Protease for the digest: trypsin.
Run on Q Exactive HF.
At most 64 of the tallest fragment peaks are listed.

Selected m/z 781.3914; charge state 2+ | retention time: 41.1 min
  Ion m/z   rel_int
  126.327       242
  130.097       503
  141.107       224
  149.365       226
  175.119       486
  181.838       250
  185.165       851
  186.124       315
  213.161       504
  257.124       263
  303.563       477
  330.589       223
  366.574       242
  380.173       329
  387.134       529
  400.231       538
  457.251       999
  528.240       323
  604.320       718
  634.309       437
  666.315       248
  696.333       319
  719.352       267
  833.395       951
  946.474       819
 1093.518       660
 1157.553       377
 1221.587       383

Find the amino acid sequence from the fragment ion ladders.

Charge 2+ and m/z 781.3914 put the neutral mass of the precursor at 1560.768 Da.

y-ion series, C-terminus onward, starting at 19.018 (water plus a proton):
y1 175.119: +156.101 = R
y3 400.231: +225.112 = a gap that may be P + Q (this step gives no order)
y4 457.251: +57.020 = G
y5 604.320: +147.069 = F
y6 719.352: +115.032 = D
y7 833.395: +114.043 = N
y8 946.474: +113.079 = L/I
y9 1093.518: +147.044 = M(+15.99)
y10 1221.587: +128.069 = Q
From: last y ion; to: whole peptide (MH+); difference: 340.19 = an open gap

Result: <gap 340.19>QM[+15.9949]LNDFG<gap 225.112>R, incomplete where a mass is shown. L is written for L/I.

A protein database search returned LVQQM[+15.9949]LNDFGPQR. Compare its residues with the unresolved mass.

LVQ weighs 340.211, for the gap of 340.19.
PQ weighs 225.111, for the gap of 225.112.
Its calculated mass is 1560.772 Da, and the precursor gives 1560.768.

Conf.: high
Fragment ions: y4 457.251; y7 833.395; a2 185.165; y8 946.474; y5 604.320; y9 1093.518; y3 400.231; b2 213.161; y1 175.119; y10 1221.587; y6 719.352; int. QQ 257.124; y11-H2O^2 666.315